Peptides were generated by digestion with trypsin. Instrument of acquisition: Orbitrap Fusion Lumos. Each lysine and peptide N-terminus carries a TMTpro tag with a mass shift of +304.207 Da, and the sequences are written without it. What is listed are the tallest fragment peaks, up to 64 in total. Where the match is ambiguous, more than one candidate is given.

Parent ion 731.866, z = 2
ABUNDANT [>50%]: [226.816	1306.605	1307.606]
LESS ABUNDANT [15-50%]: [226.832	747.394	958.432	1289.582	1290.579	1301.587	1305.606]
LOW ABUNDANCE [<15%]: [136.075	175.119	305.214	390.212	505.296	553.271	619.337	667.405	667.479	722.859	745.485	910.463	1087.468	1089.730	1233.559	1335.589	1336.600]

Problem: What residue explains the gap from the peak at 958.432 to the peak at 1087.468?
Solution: Taking the difference yields 129.036, in agreement with glutamate (E), residue mass 129.043.

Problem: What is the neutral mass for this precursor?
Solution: Evaluating 2 × (m/z − 1.00728) gives 1461.717 Da.

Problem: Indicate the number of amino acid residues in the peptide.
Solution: It contains 10 residues.

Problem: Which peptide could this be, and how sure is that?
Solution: AENQYYGTGR
Match probability: 99%
Next best: nothing close

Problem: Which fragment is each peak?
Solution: y(1) 175.119 | y(4) 390.212 | y(5) 553.271 | y(8) 958.432 | y(9) 1087.468 | b(2) 505.296 | b(3) 619.337 | b(4) 747.394 | b(5) 910.463 | parent-H2O^2+ 722.859 | imm. Y 136.075 | cleaved tag 305.214

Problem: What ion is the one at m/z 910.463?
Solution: The signal at m/z 910.463 is annotated b(5): the first 5 residues (AENQY), charge 1+.

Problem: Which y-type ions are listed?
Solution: y1, y4, y5, y8 and y9.

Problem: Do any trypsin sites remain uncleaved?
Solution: No missed sites.